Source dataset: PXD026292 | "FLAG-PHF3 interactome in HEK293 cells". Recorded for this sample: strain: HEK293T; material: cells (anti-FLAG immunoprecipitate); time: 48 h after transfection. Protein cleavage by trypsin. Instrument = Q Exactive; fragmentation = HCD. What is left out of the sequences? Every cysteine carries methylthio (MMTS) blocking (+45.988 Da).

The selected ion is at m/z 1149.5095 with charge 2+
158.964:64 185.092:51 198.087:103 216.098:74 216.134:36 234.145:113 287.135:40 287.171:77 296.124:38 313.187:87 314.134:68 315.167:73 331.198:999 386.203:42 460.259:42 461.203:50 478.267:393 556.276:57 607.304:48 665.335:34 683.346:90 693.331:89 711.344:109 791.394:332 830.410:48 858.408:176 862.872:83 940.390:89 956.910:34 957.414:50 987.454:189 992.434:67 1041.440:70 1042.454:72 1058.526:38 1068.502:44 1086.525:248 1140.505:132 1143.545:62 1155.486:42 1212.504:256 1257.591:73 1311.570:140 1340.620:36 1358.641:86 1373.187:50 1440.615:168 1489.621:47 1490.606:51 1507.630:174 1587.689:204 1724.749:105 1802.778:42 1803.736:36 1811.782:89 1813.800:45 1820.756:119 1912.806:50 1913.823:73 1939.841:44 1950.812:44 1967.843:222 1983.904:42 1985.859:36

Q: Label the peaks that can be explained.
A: 185.092 (int(PS)), 198.087 (b3-H2O), 216.098 (b3), 216.134 (y2-H2O), 234.145 (y2), 287.171 (a4), 296.124 (int(PSE-H2O)), 313.187 (y3-H2O), 314.134 (int(PSE)), 315.167 (b4), 331.198 (y3), 386.203 (b5), 460.259 (y4-H2O), 461.203 (int(PSEF)), 478.267 (y4), 556.276 (b7-H2O), 607.304 (y5), 683.346 (a8), 693.331 (b8-H2O), 711.344 (b8), 791.394 (y7), 858.408 (b9), 862.872 (y15(2+)), 940.390 (y8), 956.910 (y17(2+)), 957.414 (y17(2+) M+1), 987.454 (b10), 992.434 (y18(2+)), 1041.440 (y9), 1058.526 (a11), 1068.502 (b11-H2O), 1086.525 (b11), 1140.505 (precursor-H2O(2+)), 1143.545 (b12), 1155.486 (y10), 1212.504 (y11), 1257.591 (b13), 1311.570 (y12), 1340.620 (b14-H2O), 1358.641 (b14), 1440.615 (y13), 1489.621 (b15-H2O), 1490.606 (b15-NH3), 1507.630 (b15), 1587.689 (y14), 1724.749 (y15), 1803.736 (b18-NH3), 1811.782 (y16), 1820.756 (b18), 1912.806 (y17), 1913.823 (y17 M+1), 1939.841 (a19), 1950.812 (b19-NH3), 1967.843 (b19)

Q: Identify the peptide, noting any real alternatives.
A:
1. GSAVATSHFEVGNTCPSEFPSK (confidence 0.99)

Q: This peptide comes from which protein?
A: PHD finger protein 3 (PHF3, Q92576), residues 1757 to 1778.

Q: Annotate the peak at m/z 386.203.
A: The identity of the m/z 386.203 peak is b5: the first 5 residues (GSAVA), charge 1+.

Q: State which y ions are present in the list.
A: y2, y3, y4, y5, y7, y8, y9, y10, y11, y12, y13, y14, y15, y16, y17 and y18.